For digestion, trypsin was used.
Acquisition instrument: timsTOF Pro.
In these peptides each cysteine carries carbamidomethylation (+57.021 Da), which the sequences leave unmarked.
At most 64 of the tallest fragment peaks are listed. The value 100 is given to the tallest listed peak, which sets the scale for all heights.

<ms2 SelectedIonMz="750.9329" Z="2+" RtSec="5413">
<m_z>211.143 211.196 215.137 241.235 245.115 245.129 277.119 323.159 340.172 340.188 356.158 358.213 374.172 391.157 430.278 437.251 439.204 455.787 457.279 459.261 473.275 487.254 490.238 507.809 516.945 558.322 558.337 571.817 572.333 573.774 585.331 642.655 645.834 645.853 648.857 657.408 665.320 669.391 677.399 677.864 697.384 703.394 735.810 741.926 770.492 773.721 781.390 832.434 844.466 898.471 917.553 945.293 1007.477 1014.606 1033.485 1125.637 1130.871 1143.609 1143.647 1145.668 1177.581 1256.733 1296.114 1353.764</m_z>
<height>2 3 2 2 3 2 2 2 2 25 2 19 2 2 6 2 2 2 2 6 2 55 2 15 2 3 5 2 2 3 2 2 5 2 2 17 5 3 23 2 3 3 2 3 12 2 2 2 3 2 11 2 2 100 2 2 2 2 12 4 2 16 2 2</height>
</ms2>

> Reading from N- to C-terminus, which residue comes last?
Arginine, R.

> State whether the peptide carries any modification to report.
None to report.

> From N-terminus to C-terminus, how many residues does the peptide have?
13 amino acid residues.

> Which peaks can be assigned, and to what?
430.278 y4 | 558.337 y5 | 657.408 y6 | 770.492 y7 | 917.553 y8 | 1014.606 y9 | 507.809 y9^2+ | 1143.647 y10 | 572.333 y10^2+ | 1256.733 y11 | 1353.764 y12 | 677.399 y12^2+ | 245.129 b2 | 358.213 b3 | 487.254 b4 | 844.466 b7 | 1125.637 y10-H2O | 459.261 a4 | 741.926 precursor-H2O^2+ | 211.143 internal PL | 340.188 internal PLE | 356.158 internal EPF-H2O | 374.172 internal EPF | 457.279 internal PFLV

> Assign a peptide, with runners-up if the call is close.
{"FPLEPFLVQAIAR": 0.99}